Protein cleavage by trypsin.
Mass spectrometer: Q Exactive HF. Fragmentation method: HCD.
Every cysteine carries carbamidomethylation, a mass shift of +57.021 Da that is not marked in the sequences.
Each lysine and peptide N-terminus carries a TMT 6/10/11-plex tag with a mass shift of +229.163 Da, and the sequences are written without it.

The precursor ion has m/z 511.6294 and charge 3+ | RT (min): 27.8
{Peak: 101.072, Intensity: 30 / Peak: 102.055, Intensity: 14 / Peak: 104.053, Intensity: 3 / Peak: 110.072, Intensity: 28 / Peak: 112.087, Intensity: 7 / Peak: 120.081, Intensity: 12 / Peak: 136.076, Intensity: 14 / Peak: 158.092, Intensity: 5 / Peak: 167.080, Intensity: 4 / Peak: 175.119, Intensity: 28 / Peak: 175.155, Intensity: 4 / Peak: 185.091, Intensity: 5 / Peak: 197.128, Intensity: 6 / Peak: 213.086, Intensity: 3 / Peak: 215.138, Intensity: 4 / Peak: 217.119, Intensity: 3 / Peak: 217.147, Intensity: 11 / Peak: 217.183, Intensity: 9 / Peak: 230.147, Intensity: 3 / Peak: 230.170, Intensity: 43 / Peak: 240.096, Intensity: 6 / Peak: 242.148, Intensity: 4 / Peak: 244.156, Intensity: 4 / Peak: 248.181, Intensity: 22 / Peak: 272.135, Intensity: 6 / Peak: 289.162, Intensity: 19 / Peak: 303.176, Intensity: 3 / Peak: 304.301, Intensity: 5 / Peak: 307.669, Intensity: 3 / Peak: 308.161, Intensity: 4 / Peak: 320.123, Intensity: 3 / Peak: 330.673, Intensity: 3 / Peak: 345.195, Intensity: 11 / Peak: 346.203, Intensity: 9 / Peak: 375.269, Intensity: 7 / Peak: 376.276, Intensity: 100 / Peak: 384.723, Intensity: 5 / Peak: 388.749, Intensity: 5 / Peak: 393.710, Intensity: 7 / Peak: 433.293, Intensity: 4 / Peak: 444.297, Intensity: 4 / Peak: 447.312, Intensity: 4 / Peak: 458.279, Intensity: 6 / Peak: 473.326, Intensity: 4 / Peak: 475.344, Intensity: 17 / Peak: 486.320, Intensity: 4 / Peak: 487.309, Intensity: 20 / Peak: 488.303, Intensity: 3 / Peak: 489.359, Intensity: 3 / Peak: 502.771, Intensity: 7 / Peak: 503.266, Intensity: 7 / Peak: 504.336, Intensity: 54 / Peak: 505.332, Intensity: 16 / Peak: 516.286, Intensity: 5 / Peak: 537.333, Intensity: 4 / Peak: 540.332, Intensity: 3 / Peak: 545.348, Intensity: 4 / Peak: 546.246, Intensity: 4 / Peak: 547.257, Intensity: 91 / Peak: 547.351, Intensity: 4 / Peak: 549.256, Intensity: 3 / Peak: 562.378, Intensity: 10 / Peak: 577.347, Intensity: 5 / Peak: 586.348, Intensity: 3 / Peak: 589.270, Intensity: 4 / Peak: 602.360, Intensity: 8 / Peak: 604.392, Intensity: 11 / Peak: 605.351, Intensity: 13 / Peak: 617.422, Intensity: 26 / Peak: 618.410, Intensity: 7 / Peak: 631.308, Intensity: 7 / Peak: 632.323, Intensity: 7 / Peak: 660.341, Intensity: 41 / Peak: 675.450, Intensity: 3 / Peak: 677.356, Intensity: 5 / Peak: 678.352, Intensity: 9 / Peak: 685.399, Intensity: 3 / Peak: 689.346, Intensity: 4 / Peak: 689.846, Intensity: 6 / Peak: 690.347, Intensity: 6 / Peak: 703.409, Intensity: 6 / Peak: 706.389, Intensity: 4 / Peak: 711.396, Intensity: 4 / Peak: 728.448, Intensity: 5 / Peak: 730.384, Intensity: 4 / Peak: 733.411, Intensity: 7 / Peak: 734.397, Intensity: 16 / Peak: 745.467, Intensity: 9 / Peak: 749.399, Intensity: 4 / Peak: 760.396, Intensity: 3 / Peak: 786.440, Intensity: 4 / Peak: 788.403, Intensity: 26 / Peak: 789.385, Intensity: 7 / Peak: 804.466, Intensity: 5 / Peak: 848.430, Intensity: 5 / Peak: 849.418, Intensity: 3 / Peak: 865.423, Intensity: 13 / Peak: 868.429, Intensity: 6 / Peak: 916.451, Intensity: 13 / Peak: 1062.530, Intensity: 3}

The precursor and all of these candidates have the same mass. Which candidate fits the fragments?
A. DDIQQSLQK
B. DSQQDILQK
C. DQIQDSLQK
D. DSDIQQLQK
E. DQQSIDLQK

Candidate D. Totals of matched b and y ions: 6 for A, 5 for B, 6 for C, 9 for D and 5 for E.

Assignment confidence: 0.99
Assigned peaks:
376.276: y1
504.336: y2
617.422: y3
745.467: y4
345.195: b1
547.257: b3
660.341: b4
788.403: b5
916.451: b6
487.309: y2-NH3
244.156: y2-NH3^2
728.448: y4-NH3
101.072: Imm-Q
230.170: intact tag